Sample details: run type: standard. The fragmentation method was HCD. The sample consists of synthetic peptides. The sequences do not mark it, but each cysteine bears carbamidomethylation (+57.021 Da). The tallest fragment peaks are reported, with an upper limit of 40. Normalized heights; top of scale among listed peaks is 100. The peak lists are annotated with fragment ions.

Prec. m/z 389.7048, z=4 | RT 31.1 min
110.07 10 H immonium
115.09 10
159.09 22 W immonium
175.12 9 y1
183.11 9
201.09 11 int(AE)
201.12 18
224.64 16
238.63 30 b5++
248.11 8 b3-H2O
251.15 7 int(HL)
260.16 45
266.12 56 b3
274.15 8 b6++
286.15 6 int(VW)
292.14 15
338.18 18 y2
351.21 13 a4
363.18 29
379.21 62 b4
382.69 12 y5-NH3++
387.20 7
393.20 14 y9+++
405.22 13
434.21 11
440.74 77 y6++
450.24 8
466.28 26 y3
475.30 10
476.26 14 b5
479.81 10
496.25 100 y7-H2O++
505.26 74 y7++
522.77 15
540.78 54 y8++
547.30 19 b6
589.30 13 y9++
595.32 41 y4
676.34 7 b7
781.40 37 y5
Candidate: GAHLPAEVWEKYR
ID confidence: high
Lower-ranked matches: none close
PTMs: none
Precursor error: -2.7 ppm
Share of listed intensity explained: 77%
Cleavages seen: 10 of 12
Measured neutral mass: 1554.790 Da